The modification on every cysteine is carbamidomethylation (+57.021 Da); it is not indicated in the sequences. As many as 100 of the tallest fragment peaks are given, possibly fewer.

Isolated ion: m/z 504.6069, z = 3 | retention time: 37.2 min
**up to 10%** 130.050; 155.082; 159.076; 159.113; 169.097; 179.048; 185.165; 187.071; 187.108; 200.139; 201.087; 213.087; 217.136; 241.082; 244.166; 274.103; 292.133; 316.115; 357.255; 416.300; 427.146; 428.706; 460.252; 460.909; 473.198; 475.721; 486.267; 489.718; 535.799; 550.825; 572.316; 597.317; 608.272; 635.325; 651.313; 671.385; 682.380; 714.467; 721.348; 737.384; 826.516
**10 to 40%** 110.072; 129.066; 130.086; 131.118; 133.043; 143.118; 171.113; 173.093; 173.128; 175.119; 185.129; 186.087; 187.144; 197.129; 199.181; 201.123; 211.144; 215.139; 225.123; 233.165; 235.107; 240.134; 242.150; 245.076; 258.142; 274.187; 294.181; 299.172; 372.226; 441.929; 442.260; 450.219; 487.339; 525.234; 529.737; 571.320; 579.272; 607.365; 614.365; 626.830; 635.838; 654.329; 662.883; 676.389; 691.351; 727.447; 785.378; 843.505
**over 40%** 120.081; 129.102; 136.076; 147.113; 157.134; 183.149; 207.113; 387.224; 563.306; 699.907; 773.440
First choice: LQEADEVLKNPQK
Confidence: 65%
Next best: LQEADEVIKNPQK 35%
I/L variants: identical fragment masses.
Observed mass: 1510.799 Da
Assignments, assuming the first:
mz,ion
129.102,y1-18
130.086,y1-17
147.113,y1
225.123,b2-17
242.150,b2
258.142,y2-17
299.172,y5-17^2
372.226,y3
486.267,y4
535.799,y9^2
571.320,y10^2
614.365,y5
626.830,y11-18^2
635.838,y11^2
691.351,y12-17^2
727.447,y6
785.378,b7
826.516,y7

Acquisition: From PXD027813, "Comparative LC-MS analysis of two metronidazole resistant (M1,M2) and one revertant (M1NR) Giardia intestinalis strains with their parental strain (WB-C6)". Derived from Giardia lamblia ATCC 50803. The sample: material: trophozoite cells; medium: TYI-S-33; strain: WB-C6; genotype: parental, metronidazole sensitive. The protease here was trypsin. Measured on Q Exactive Plus (HCD).